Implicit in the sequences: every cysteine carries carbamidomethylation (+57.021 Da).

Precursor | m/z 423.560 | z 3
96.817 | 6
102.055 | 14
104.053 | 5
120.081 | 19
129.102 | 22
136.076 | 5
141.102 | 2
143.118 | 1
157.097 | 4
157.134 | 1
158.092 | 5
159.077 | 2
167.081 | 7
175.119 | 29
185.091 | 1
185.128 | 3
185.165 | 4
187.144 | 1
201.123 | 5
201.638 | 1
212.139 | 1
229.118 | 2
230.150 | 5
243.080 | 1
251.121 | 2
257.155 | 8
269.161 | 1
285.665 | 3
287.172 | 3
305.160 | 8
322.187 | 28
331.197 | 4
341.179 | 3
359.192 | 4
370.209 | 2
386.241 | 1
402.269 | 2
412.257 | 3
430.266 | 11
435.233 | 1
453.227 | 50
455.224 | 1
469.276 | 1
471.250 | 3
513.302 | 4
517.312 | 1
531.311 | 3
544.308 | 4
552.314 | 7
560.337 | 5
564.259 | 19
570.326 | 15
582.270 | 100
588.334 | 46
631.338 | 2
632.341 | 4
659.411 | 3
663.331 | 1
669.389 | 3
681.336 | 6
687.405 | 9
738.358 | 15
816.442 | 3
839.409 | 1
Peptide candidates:
- KTTVTGVEMFR (0.99)
Order taken from the database: K1-T2
Assignments: 102.055 = immonium E, 104.053 = immonium M, 120.081 = immonium F, 157.097 = b3-H2O²⁺, 158.092 = y1-NH3, 159.077 = int TG, 175.119 = y1, 201.123 = int TV, 212.139 = b2-H2O, 229.118 = int VE, 230.150 = b2, 257.155 = b5-H2O²⁺, 285.665 = b6-H2O²⁺, 305.160 = y2-NH3, 322.187 = y2, 331.197 = b3, 359.192 = int TVTG, 402.269 = a4, 412.257 = b4-H2O, 430.266 = b4, 453.227 = y3, 513.302 = b5-H2O, 531.311 = b5, 560.337 = a6, 564.259 = y4-H2O, 570.326 = b6-H2O, 582.270 = y4, 588.334 = b6, 659.411 = a7, 663.331 = y5-H2O, 669.389 = b7-H2O, 681.336 = y5, 687.405 = b7, 738.358 = y6, 816.442 = b8, 839.409 = y7

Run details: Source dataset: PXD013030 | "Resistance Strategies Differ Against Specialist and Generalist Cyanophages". Experimental condition: organism: Synechococcus; treatment: uninfected. Proteins were cut into peptides with trypsin. Fragmentation by HCD; spectra measured on Q Exactive.